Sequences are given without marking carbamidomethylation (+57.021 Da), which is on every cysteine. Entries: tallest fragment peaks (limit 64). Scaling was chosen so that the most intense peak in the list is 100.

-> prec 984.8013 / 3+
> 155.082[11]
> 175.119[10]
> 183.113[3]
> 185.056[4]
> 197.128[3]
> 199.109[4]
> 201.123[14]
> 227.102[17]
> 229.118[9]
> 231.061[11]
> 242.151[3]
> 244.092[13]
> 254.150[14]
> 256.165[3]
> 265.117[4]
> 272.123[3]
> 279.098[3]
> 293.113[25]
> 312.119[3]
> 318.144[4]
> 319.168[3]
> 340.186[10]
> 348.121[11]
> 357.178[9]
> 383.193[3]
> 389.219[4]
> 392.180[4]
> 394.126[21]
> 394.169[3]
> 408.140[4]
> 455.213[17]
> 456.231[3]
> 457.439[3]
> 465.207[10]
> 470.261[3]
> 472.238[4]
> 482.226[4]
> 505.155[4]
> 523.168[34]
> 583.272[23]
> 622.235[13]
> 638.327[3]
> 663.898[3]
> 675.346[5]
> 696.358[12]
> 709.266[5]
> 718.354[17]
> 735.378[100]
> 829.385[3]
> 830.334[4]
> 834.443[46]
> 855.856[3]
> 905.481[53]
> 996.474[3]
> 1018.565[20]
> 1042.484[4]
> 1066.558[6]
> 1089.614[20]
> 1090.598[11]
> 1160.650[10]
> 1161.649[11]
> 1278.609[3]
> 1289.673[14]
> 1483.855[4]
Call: DDYEVSCPELDQLVEAALAVPGVYGSR
Est. probability: 99%
Other contenders: none
Formula: C128H198N32O46S
Calculated monoisotopic mass: 2951.3859 Da
Intensity explained: 87%
From protein: Galactokinase (GALK1, P51570)
Position in protein: 316-342
Ion assignments:
735.378	y7
905.481	y9
834.443	y8
523.168	b4
293.113	internal YE
583.272	internal PELDQ
394.126	b3
1018.565	y10
1089.614	y11
455.213	internal PELD
227.102	internal PE
718.354	y7-NH3
1289.673	y13
254.150	internal VPG
201.123	internal EV-CO
244.092	internal DQ
622.235	b5
696.358	internal PELDQL
231.061	b2
155.082	internal PG
1161.649	y12 isotope
340.186	internal PEL
465.207	y4-NH3
175.119	y1
1160.650	y12
229.118	internal EV
357.178	internal LDQ
709.266	b6
482.226	y4
408.140	internal DYE
199.109	internal PE-CO
392.180	internal YEV
505.155	b4-H2O
265.117	internal YE-CO
272.123	internal EAA
470.261	internal LDQL
256.165	internal AAL
242.151	internal QL
638.327	y6
279.098	internal DY
319.168	y3
197.128	internal VP

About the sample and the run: Material from Homo sapiens was analysed. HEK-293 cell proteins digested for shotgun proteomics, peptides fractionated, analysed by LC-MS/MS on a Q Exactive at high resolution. Sample conditions: strain: HEK-293; material: cells. Protease for the digest: trypsin. The fragmentation method was HCD.